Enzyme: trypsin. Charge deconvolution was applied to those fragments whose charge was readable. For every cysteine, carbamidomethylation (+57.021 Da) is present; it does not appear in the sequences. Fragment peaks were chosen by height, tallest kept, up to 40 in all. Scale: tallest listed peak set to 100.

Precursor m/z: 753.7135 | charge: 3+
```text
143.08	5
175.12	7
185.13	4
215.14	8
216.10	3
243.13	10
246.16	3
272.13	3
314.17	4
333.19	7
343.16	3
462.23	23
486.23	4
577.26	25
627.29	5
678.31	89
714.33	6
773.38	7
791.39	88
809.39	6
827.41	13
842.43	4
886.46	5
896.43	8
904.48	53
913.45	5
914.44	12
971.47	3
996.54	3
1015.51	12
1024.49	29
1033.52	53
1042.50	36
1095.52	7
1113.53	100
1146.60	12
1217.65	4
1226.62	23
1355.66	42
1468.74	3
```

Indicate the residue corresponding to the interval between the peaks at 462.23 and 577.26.
That is a gap of 115.03, so it matches aspartate (D) (residue mass 115.03).

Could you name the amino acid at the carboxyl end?
Arginine, symbol R.

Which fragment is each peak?
b2 143.08
y1 175.12
int(AL) 185.13
int(LT) 215.14
int(SQ) 216.10
int(LE) 243.13
y2 246.16
b3 272.13
int(ALE) 314.17
y3 333.19
b4 343.16
y4 462.23
y5 577.26
b6 627.29
y6 678.31
b7 714.33
y7-H2O 773.38
y7 791.39
b8-H2O 809.39
b8 827.41
y8-H2O 886.46
b9-H2O 896.43
y8 904.48
b9 914.44
y9-H2O 1015.51
b10-H2O 1024.49
y9 1033.52
b10 1042.50
b11-H2O 1095.52
b11 1113.53
y10 1146.60
y11 1217.65
b12 1226.62
b13 1355.66
b14 1468.74

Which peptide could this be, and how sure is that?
{"AAEAFHSLSQALEILTDESAR": 0.99}

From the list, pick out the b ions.
b2, b3, b4, b6, b7, b8, b9, b10, b11, b12, b13 and b14.